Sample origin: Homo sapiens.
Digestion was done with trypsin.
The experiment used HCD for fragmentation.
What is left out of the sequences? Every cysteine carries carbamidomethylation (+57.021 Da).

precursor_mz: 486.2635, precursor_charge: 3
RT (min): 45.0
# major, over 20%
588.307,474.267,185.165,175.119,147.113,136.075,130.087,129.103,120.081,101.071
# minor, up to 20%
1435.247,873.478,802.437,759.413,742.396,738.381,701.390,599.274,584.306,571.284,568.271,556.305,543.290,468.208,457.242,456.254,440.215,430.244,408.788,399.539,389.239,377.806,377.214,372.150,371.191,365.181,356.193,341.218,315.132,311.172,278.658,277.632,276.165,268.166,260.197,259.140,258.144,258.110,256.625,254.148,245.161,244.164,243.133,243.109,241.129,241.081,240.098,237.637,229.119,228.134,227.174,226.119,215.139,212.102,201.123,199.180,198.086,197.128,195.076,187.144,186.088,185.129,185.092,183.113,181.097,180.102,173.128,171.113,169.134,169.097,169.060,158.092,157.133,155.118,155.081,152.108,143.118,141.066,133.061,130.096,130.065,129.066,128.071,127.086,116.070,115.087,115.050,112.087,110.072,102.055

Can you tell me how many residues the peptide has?
Peptide length = 14 residues.

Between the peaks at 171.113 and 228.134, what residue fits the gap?
The two peaks differ by 57.021; this matches glycine (G), residue mass 57.021.

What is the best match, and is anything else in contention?
1. LGGQEVATLNPTTR - 99%

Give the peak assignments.
| m/z | ion |
|---|---|
| 101.071 | imm(Q) |
| 102.055 | imm(E) |
| 112.087 | imm(R-NH3) |
| 143.118 | a2+ |
| 158.092 | y1-NH3+ |
| 171.113 | b2+ |
| 175.119 | y1+ |
| 228.134 | b3+ |
| 237.637 | y4++ |
| 243.109 | internal-GGQ |
| 259.140 | y2-NH3+ |
| 276.165 | y2+ |
| 315.132 | internal-GQE |
| 356.193 | b4+ |
| 372.150 | internal-GGQE |
| 377.214 | y3+ |
| 456.254 | y4-H2O+ |
| 457.242 | y4-NH3+ |
| 468.208 | b5-NH3+ |
| 474.267 | y4+ |
| 556.305 | a6+ |
| 571.284 | y5-NH3+ |
| 584.306 | b6+ |
| 588.307 | y5+ |
| 701.390 | y6+ |
| 738.381 | b8-H2O+ |
| 802.437 | y7+ |
| 873.478 | y8+ |

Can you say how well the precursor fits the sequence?
Using the theoretical m/z of 486.2633, one obtains an error of +0.4 ppm.